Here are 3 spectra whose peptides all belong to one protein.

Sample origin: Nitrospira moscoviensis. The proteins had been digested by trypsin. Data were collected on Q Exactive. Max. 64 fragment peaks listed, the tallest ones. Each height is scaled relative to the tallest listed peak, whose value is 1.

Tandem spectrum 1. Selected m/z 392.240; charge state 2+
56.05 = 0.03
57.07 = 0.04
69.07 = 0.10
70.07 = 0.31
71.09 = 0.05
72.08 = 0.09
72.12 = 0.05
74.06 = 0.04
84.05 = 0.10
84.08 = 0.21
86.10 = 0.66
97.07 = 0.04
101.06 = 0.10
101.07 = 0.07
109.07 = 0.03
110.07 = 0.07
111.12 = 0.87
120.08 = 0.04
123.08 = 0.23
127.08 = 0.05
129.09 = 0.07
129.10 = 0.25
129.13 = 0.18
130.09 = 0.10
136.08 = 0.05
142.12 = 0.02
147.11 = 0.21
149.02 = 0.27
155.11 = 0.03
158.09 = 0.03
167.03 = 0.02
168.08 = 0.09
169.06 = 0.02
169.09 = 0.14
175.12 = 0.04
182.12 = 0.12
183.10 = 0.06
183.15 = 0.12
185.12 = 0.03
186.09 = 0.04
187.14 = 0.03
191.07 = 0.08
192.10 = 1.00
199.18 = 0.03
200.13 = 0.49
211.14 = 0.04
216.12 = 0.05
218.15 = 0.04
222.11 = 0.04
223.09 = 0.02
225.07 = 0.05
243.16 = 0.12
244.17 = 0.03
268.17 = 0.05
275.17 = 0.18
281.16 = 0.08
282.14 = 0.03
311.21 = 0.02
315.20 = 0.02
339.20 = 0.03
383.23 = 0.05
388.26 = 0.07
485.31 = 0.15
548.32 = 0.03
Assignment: QGLPIGAK
Posterior probability: 99%
Next best: none
Ion assignments:
147.11 y1+
218.15 y2+
275.17 y3+
388.26 y4+
485.31 y5+
243.16 y5++
186.09 b2+
129.10 y1-H2O+
130.09 y1-NH3+
168.08 b2-H2O+
169.06 b2-NH3+
281.16 b3-H2O+
282.14 b3-NH3+
548.32 b6-H2O+
101.07 a1+
158.09 a2+
383.23 prec-H2O++
268.17 GLP internal
339.20 PIGA internal
70.07 P immonium
84.05 Q-NH3 immonium
84.08 K-NH3 immonium
86.10 L/I immonium

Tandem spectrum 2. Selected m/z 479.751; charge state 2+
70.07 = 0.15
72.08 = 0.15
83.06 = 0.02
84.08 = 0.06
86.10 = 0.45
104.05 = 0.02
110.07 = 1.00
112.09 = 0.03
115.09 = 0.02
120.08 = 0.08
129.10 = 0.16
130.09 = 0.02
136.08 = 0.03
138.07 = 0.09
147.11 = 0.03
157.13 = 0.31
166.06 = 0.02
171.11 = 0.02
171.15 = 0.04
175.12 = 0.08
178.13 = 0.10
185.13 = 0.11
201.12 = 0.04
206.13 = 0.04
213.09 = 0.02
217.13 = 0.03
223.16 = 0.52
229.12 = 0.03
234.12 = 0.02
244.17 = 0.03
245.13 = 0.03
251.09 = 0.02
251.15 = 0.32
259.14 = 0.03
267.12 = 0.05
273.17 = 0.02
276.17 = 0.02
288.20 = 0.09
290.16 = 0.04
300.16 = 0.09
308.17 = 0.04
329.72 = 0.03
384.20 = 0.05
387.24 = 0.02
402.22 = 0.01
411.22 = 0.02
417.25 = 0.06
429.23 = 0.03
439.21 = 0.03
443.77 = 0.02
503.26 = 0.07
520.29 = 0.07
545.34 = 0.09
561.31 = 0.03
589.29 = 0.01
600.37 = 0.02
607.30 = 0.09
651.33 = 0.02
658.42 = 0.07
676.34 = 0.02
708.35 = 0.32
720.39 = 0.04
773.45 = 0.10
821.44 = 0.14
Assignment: HLGMPFRT
Posterior probability: 99%
Next best: none
Ion assignments:
276.17 y2+
520.29 y4+
651.33 y5+
708.35 y6+
821.44 y7+
411.22 y7++
251.15 b2+
308.17 b3+
439.21 b4+
259.14 y2-NH3+
503.26 y4-NH3+
402.22 y7-H2O++
290.16 b3-H2O+
223.16 a2+
171.11 LG internal
217.13 PF-CO internal
245.13 PF internal
70.07 P immonium
86.10 L/I immonium
104.05 M immonium
110.07 H immonium
112.09 R-NH3 immonium
120.08 F immonium
Likely interfering peptide: ALDLKELR (2+, m/z 479.29): y1+ 175.12, b2+ 185.13, y2+ 288.20, b3+ 300.16, y3+ 417.25, y4+ 545.34, y5+ 658.42, y6+ 773.45

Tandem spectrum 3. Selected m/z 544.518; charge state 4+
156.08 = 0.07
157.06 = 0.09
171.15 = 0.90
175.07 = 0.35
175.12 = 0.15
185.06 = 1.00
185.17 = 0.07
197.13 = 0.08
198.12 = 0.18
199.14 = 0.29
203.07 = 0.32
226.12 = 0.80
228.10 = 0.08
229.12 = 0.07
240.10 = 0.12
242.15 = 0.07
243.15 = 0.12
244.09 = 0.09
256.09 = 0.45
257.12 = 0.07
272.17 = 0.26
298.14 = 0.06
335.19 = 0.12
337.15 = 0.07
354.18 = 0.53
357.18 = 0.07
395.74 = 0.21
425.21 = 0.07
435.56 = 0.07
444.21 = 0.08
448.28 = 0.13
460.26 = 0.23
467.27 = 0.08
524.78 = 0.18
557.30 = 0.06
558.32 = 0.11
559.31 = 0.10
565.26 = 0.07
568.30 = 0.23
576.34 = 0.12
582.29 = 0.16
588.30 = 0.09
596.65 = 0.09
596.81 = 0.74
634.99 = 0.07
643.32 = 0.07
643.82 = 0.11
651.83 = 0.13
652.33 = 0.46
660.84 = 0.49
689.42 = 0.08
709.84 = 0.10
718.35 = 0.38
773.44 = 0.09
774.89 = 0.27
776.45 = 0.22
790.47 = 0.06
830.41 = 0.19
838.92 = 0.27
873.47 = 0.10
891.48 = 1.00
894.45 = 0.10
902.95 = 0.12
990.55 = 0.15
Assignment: DSAPQQLDQGSEESKFRPR
Posterior probability: 99%
Next best: none
Ion assignments:
175.12 y1+
272.17 y2+
790.47 y6+
395.74 y6++
460.26 y7++
524.78 y8++
568.30 y9++
596.81 y10++
660.84 y11++
718.35 y12++
774.89 y13++
838.92 y14++
902.95 y15++
203.07 b2+
773.44 y6-NH3+
588.30 y10-NH3++
651.83 y11-H2O++
652.33 y11-NH3++
709.84 y12-NH3++
830.41 y14-NH3++
894.45 y15-NH3++
185.06 b2-H2O+
256.09 b3-H2O+
175.07 a2+
198.12 PQ-CO internal
226.12 PQ internal
229.12 LD internal
242.15 QL internal
244.09 DQ internal
257.12 QQ internal
354.18 PQQ internal
357.18 QLD internal
425.21 APQQ internal
582.29 PQQLD internal

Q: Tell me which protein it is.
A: Large ribosomal subunit protein uL5 (rplE, A0A0K2G9J7).

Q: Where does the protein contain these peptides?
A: DSAPQQLDQGSEESKFRPR (21-39), QGLPIGAK (117-124), HLGMPFRT (208-215).

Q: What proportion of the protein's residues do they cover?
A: A total of 35 of 215 residues (16%).